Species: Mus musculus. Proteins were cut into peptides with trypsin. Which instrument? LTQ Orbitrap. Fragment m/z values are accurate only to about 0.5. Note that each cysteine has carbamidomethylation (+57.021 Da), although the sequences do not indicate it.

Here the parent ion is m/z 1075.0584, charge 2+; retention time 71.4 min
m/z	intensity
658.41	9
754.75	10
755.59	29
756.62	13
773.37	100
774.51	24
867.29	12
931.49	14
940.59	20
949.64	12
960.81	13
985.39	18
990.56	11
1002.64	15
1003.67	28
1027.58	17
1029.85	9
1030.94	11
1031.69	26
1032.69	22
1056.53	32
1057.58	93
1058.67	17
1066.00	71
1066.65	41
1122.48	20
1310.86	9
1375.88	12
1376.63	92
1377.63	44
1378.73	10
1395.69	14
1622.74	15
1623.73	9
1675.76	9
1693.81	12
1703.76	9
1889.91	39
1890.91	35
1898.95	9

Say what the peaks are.
y10+ (1027.58) | y13+ +YGE (1376.63) | y16+ +LVD (1703.76) | y17+ +W (1889.91) | b5+ (658.41) | b6+ +D (773.37) | b9+ +YGE (1122.48) | b12+ +SGE (1395.69) | b14+ +QV (1622.74) | b15+ +A (1693.81) | b17++ +GF (949.64) | b15-H2O+ (1675.76) | y9+ or b17-H2O++ (940.59) | parent-H2O++ (1066.00) | b6+ isotope (774.51) | y13+ isotope (1377.63) | b14+ isotope (1623.73) | y17+ isotope (1890.91)

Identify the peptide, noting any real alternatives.
R[Label:13C(6)]PWLVDYGESGEQVAGFVK[Label:13C(6)] (prob. 99%)

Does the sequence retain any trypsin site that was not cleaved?
Zero missed sites.

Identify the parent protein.
Lysosomal protective protein (Ctsa, P16675), residues 418 to 436.

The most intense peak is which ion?
m/z 773.37 is due to b6+, that is, the first 6 residues (RPWLVD), charge 1+.

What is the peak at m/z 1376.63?
The peak at m/z 1376.63 is the ion y13+, which here means the last 13 residues (YGESGEQVAGFVK), charge 1+.